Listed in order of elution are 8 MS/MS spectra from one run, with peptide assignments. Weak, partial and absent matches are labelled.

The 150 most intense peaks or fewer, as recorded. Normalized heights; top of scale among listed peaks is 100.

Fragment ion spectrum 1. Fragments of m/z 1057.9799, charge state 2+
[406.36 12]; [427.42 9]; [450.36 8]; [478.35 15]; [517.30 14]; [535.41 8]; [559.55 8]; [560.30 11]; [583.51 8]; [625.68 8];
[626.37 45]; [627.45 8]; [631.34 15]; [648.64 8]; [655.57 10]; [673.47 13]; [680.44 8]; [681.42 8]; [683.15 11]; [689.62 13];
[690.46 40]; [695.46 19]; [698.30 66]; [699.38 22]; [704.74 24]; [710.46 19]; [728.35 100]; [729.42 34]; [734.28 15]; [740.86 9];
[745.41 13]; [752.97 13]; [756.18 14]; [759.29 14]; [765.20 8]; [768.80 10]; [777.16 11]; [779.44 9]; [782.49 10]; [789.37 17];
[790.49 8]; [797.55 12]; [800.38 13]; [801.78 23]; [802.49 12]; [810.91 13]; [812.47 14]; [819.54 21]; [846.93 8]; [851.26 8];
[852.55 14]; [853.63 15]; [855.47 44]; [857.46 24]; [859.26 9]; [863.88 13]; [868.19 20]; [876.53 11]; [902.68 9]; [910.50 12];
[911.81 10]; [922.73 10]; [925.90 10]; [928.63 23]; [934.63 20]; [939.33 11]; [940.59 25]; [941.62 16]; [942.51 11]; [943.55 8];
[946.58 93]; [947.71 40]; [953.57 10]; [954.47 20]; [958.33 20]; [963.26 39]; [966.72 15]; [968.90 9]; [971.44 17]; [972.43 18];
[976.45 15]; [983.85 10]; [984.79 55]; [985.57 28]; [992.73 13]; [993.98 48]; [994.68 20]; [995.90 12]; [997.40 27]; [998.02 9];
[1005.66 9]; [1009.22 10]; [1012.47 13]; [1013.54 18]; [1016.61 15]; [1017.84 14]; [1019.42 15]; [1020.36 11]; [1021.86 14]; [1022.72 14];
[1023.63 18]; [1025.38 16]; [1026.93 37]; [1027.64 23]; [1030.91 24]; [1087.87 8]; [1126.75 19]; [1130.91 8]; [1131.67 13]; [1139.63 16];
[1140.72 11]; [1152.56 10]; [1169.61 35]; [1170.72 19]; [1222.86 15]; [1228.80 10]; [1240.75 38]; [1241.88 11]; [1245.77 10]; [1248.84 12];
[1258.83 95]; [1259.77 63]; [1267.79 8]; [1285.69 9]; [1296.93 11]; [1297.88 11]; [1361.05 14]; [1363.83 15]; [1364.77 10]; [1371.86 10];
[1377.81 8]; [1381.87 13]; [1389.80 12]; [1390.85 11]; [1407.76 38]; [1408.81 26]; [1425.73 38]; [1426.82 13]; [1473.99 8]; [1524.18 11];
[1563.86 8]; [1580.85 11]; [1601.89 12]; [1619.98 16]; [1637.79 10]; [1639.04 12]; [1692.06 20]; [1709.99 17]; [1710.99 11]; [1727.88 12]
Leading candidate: ISYNPDEPSKPSNIESATK, carrying a calcium ion in place of two protons (+37.947 Da) at an undetermined site (0.90)
Assigned peaks:
y4: 406.36
a4: 450.36
b4: 478.35
y5: 535.41
b6-NH3: 673.47
b6: 690.46
y15++: 819.54
b15++: 855.47
b7: 857.46
y16++: 876.53
y9-H2O: 928.63
y9: 946.58
y9 isotope: 947.71
b8: 954.47
b10-NH3: 1152.56
b10: 1169.61
b10 isotope: 1170.72
y12: 1258.83
y12 isotope: 1259.77
y13: 1425.73
y13 isotope: 1426.82
b14-NH3: 1563.86
b14: 1580.85
y15: 1637.79

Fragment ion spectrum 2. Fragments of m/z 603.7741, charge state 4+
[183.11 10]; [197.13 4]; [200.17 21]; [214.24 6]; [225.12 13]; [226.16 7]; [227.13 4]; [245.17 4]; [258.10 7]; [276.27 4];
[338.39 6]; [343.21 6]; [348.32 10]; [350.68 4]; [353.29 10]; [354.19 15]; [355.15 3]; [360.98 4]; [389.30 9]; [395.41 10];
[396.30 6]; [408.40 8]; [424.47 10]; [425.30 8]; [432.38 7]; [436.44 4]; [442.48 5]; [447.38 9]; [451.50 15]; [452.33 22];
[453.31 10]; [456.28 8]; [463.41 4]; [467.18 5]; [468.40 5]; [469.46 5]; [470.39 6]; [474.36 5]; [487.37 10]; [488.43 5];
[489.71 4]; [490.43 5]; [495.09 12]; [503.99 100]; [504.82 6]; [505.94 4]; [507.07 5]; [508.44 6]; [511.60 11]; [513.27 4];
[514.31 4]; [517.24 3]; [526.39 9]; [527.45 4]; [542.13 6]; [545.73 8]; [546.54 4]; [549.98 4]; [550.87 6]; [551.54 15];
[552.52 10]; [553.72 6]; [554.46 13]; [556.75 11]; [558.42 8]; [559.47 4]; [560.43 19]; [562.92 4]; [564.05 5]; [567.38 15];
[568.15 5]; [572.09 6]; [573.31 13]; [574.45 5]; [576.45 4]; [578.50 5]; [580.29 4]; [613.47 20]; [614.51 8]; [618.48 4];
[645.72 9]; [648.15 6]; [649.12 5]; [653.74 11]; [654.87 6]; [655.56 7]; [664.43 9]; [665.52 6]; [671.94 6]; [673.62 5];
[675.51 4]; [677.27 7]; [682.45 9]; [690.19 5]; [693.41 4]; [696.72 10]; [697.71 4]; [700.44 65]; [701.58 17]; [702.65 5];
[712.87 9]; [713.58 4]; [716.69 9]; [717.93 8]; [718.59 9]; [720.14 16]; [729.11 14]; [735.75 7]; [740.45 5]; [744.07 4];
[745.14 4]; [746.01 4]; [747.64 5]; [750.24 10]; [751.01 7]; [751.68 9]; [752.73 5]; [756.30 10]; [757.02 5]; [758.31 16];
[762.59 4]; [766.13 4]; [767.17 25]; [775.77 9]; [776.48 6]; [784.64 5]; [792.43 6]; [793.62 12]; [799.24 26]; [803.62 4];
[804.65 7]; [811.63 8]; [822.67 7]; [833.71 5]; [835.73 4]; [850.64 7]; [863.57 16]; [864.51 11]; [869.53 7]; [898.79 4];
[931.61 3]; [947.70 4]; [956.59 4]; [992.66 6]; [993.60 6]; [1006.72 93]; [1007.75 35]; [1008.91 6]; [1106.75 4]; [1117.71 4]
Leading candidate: QNQVKDNENVVNEYSSHLEK plus a calcium ion in place of two protons (+37.947 Da), site not determined (0.90)
Assigned peaks:
b2-H2O: 225.12
y2: 276.27
b3-H2O: 353.29
b3-NH3: 354.19
b3-NH3 isotope: 355.15
y3: 389.30
b4-H2O: 452.33
b4: 470.39
y4: 526.39
y4 isotope: 527.45
y5: 613.47
y5 isotope: 614.51
y6-H2O: 682.45
y6: 700.44
y6 isotope: 701.58
b13++: 775.77
y13++: 793.62
y7: 863.57
y7 isotope: 864.51
y8: 992.66
y9: 1106.75

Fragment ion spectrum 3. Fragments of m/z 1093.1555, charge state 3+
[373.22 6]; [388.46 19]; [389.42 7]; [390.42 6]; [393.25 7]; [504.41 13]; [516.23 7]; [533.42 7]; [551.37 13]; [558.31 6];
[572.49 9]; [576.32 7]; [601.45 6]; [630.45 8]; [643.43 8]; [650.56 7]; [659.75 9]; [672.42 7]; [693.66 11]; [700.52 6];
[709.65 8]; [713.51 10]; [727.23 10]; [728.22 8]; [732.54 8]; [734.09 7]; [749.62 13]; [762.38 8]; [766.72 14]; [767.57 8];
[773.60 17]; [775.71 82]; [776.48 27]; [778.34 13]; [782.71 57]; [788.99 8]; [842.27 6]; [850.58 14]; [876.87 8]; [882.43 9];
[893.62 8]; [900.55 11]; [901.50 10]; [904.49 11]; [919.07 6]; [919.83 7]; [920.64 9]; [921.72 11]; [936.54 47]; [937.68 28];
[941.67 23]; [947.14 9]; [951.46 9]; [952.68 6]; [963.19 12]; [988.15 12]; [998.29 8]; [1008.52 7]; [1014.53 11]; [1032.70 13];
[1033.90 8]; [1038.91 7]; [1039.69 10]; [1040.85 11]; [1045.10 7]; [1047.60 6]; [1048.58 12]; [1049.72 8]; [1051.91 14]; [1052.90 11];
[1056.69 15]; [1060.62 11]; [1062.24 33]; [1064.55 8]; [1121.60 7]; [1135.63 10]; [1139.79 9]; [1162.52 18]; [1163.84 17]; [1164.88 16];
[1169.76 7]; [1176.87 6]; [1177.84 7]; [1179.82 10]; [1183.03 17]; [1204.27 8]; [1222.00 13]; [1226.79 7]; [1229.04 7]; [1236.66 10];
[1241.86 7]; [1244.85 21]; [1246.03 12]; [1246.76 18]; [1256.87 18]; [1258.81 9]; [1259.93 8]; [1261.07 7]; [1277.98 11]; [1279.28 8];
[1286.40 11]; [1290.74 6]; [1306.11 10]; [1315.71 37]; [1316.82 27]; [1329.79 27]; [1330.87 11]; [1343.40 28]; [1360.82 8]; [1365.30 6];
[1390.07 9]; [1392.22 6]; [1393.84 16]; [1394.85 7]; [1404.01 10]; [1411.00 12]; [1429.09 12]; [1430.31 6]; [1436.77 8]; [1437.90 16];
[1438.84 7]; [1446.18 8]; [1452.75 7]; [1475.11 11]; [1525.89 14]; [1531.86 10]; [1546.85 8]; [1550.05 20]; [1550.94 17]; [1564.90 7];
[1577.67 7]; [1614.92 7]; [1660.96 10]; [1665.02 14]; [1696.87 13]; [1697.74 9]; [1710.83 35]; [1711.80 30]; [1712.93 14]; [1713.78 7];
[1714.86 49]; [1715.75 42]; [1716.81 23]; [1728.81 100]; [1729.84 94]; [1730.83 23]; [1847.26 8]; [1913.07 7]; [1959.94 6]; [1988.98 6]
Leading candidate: not identified

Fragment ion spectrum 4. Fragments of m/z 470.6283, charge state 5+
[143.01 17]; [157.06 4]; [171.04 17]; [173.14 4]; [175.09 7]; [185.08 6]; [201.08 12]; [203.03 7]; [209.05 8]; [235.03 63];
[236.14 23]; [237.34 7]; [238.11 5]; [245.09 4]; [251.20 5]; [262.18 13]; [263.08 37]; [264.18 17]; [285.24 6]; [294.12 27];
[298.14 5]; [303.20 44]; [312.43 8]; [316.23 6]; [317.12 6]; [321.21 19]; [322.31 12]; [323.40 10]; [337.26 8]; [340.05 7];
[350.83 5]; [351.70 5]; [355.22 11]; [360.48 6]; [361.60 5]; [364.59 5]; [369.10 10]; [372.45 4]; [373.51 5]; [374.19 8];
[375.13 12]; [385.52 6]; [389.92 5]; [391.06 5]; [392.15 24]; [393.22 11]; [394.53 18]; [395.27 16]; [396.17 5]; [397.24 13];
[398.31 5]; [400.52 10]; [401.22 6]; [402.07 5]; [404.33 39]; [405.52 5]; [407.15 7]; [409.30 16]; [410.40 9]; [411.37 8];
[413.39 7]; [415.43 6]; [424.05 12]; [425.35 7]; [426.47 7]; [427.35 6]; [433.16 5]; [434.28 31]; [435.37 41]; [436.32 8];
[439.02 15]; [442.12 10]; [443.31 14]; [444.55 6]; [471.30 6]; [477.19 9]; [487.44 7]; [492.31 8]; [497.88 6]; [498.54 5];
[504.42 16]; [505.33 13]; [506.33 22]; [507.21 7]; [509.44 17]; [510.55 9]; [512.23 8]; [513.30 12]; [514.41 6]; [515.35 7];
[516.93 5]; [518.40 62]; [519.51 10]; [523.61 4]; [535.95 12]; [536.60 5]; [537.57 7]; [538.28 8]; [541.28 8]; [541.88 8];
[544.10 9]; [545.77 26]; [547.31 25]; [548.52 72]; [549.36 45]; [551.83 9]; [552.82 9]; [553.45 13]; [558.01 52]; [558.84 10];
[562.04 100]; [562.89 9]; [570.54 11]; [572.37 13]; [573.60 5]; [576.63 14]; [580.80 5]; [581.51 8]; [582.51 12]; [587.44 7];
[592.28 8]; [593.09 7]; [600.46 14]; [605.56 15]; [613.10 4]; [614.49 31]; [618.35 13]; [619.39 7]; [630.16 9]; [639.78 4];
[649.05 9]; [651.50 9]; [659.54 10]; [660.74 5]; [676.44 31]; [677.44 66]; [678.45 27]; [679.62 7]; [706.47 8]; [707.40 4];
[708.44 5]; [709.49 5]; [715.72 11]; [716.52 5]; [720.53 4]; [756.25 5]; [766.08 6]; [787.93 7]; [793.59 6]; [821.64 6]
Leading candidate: no peptide assigned

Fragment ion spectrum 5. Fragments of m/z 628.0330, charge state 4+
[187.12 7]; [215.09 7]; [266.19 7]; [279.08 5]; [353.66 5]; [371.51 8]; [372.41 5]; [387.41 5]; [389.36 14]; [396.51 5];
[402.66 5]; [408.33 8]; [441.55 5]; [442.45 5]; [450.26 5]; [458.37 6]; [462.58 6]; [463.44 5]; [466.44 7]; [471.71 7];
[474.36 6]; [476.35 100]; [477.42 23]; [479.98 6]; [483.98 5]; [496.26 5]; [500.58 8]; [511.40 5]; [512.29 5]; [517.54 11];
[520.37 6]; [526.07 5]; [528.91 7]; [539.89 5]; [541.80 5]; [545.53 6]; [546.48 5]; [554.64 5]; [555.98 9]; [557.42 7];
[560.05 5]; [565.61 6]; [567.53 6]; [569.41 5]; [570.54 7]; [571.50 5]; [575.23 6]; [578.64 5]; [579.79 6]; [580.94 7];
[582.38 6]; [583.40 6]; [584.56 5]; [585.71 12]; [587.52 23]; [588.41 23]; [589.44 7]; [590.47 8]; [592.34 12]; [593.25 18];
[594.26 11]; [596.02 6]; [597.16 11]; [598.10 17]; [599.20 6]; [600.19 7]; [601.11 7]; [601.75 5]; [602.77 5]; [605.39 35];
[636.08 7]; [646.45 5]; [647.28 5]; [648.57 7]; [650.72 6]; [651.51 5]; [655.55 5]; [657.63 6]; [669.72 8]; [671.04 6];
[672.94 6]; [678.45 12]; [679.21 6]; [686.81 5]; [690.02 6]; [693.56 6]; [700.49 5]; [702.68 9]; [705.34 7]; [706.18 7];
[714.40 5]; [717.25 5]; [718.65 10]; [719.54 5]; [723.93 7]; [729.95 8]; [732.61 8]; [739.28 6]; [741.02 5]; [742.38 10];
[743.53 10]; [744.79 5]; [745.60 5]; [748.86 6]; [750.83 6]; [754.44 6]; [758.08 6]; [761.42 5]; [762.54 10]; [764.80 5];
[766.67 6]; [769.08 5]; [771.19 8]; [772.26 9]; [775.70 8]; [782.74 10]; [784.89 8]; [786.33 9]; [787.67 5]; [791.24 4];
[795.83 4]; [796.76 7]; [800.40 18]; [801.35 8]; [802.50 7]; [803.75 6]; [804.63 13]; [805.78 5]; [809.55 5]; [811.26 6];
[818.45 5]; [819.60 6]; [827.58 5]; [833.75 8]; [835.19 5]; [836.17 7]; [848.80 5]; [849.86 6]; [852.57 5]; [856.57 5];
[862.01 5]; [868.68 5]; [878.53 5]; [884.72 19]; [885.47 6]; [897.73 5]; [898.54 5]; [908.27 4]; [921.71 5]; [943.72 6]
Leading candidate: M[+15.9949]MEEIMKYETLISNHESTIR plus a calcium ion in place of two protons (+37.947 Da), site not determined (0.50); MM[+15.9949]EEIMKYETLISNHESTIR and a calcium ion in place of two protons (+37.947 Da), position not fixed by the fragments (0.30); MMEEIM[+15.9949]KYETLISNHESTIR, carrying a calcium ion in place of two protons (+37.947 Da) at an undetermined site (0.10)
The peaks do not settle the modification site.
Assigned peaks under the best match:
y3: 389.36
y4: 476.35
y4 isotope: 477.42
b8++: 555.98
b4: 575.23
y10++: 585.71
y5-NH3: 588.41
y5-NH3 isotope: 589.44
y5: 605.39
y6: 742.38
y7: 856.57
b14++: 884.72

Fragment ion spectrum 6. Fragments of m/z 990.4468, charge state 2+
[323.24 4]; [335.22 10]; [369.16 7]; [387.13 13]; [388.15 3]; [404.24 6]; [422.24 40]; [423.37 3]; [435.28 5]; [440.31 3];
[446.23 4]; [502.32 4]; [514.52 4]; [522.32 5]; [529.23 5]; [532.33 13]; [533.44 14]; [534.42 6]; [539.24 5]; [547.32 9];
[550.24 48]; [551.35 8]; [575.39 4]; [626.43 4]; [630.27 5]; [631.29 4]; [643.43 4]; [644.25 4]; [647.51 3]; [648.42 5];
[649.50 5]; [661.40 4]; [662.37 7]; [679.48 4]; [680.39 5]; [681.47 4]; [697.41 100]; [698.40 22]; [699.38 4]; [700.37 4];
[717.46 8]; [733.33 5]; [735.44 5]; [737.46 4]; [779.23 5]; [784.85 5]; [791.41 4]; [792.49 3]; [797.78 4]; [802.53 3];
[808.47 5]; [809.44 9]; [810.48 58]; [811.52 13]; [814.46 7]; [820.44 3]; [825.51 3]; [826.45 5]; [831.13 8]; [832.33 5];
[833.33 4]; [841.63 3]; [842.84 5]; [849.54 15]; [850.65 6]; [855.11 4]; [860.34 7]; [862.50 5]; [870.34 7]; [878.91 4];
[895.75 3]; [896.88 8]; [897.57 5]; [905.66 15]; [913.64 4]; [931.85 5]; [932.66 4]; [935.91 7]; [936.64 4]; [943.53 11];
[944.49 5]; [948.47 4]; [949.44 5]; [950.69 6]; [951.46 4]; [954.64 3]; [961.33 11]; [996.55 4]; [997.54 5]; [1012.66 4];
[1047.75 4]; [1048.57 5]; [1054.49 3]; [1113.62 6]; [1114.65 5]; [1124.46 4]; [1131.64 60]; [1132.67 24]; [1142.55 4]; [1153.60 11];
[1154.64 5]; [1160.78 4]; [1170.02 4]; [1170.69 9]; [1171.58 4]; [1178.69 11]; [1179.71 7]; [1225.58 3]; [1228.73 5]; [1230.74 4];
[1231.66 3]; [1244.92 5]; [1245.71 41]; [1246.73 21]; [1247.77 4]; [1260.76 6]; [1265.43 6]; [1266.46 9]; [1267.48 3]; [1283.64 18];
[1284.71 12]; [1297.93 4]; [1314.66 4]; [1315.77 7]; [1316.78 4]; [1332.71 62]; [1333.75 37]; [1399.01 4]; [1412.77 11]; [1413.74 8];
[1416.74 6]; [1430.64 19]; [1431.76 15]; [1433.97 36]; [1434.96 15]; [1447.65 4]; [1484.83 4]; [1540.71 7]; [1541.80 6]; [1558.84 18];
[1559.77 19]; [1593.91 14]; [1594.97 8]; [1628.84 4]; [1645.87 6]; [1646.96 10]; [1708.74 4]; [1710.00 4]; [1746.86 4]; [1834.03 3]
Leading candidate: AVTDC[+57.0215]TSNFC[+71.0371]LFQSTSK (0.90)
Calculated mass: 1978.8765 Da | Mass error: +1.3 ppm | Bond coverage: 14 of 16 | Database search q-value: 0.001 | Order taken from the database: A1-V2, S16-K17
Assigned peaks:
y3: 335.22
b4-H2O: 369.16
b4: 387.13
b4 isotope: 388.15
y4: 422.24
y4 isotope: 423.37
b5-H2O: 529.23
y5-H2O: 532.33
y5-NH3: 533.44
y5-NH3 isotope: 534.42
b5: 547.32
y5: 550.24
y5 isotope: 551.35
b6-H2O: 630.27
b6: 648.42
y6-H2O: 679.48
y6-NH3: 680.39
y6: 697.41
y6 isotope: 698.40
b7: 735.44
y7: 810.48
y7 isotope: 811.52
b8: 849.54
b8 isotope: 850.65
y15++: 905.66
b9: 996.55
y9-H2O: 1113.62
y9: 1131.64
y9 isotope: 1132.67
b10-NH3: 1153.60
b10-NH3 isotope: 1154.64
b10: 1170.69
b10 isotope: 1171.58
y10: 1245.71
y10 isotope: 1246.73
b11-NH3: 1266.46
b11-NH3 isotope: 1267.48
b11: 1283.64
b11 isotope: 1284.71
y11-H2O: 1314.66
y11: 1332.71
y11 isotope: 1333.75
b12-H2O: 1412.77
y12-NH3: 1416.74
b12: 1430.64
b12 isotope: 1431.76
y12: 1433.97
y12 isotope: 1434.96
b13-H2O: 1540.71
b13: 1558.84
b13 isotope: 1559.77
y13: 1593.91
y13 isotope: 1594.97
b14-NH3: 1628.84
b14: 1645.87
y14: 1708.74
b15: 1746.86

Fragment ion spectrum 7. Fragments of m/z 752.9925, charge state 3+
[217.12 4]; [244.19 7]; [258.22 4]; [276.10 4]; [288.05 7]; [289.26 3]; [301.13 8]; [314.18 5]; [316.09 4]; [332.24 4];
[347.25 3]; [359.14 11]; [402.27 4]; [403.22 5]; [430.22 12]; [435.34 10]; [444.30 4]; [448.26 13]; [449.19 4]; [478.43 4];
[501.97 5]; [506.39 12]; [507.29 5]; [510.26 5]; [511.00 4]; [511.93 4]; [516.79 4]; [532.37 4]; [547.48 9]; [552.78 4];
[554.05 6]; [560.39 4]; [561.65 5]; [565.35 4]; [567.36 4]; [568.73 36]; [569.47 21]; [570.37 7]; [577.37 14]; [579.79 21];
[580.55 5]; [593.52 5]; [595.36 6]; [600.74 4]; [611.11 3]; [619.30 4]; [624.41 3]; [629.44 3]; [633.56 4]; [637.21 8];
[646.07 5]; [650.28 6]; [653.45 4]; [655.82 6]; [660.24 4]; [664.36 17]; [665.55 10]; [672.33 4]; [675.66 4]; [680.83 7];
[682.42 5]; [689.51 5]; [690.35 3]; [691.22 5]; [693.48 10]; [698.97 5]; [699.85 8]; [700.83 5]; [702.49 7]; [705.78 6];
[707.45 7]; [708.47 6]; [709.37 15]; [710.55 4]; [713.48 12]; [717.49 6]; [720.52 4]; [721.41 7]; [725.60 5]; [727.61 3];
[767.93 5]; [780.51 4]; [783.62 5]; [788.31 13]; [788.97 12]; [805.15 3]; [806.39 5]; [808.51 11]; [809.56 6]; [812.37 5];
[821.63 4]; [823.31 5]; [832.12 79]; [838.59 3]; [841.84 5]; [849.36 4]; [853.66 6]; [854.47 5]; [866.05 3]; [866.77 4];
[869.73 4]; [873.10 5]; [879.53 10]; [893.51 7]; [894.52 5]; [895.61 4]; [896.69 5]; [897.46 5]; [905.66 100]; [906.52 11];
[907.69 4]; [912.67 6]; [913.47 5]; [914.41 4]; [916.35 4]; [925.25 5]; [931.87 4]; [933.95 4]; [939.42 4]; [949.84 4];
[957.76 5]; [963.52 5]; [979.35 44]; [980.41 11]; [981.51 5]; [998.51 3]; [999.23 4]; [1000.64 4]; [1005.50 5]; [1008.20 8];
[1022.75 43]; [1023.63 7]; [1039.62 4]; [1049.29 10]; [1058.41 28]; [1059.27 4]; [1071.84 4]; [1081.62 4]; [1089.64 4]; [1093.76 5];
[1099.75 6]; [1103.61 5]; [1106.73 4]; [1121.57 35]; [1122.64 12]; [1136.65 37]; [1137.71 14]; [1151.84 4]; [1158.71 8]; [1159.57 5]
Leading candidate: none found

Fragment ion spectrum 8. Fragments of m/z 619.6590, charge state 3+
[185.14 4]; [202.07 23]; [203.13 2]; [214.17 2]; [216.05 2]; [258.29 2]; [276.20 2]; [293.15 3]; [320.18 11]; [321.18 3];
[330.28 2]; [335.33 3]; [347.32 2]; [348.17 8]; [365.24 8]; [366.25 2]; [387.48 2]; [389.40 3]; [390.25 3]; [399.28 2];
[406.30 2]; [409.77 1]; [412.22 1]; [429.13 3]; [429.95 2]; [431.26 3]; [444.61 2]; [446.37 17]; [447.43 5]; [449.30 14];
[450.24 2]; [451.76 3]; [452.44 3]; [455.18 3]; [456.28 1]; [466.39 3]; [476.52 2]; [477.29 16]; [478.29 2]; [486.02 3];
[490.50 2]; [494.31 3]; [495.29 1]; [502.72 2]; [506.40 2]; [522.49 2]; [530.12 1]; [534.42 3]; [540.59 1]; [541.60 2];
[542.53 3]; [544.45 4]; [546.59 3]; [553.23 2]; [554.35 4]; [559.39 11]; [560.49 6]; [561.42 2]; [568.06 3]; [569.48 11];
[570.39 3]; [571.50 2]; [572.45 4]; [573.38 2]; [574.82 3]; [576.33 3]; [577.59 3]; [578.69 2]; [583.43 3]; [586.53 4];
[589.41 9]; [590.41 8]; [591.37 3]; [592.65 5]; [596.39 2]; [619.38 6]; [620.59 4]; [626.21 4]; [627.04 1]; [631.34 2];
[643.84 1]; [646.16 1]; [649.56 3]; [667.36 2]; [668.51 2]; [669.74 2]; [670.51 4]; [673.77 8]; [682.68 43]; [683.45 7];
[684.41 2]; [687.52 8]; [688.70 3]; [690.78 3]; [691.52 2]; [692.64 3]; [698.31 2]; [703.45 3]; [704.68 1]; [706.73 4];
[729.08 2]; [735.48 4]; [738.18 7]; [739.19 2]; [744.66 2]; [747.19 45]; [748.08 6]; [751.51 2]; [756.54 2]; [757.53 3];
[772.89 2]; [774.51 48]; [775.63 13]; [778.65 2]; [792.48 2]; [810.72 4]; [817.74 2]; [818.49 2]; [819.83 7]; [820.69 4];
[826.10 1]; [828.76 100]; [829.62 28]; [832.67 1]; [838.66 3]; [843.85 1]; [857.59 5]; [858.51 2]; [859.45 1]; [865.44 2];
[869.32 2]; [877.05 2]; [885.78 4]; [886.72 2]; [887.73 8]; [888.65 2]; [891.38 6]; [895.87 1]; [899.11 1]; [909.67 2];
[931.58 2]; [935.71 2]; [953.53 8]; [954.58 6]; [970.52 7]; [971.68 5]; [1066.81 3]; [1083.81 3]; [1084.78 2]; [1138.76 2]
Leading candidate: SNYELIDILSQLGIEK with a sodium ion in place of a proton (+21.982 Da); the site is not settled (0.90)
Assigned peaks:
b2-NH3: 185.14
b2: 202.07
y2: 276.20
b3-NH3: 348.17
b3: 365.24
b3 isotope: 366.25
y3: 389.40
y4: 446.37
y4 isotope: 447.43
b4: 494.31
b4 isotope: 495.29
y5: 559.39
y10++: 569.48
b5-H2O: 589.41
y12++: 682.68
y6: 687.52
y6 isotope: 688.70
b6-NH3: 703.45
y13++: 747.19
y7: 774.51
y7 isotope: 775.63
y14++: 828.76
b8: 970.52
b8 isotope: 971.68

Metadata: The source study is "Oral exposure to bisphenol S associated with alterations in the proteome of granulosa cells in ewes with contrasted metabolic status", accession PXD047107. Organism: Ovis aries. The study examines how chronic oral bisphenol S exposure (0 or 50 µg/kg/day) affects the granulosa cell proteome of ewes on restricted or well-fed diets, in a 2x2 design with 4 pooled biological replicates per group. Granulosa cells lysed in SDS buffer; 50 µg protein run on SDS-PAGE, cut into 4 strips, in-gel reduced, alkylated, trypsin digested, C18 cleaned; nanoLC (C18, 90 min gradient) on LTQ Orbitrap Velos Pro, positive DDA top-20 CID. Sample conditions: strain: Ile-de-France; material: granulosa cells from preovulatory follicles; fraction: gel band 1. Proteins were proteolysed with trypsin. For these measurements the instrument was LTQ Orbitrap Velos. Low-resolution MS/MS; allow 0.5 m/z on fragment masses.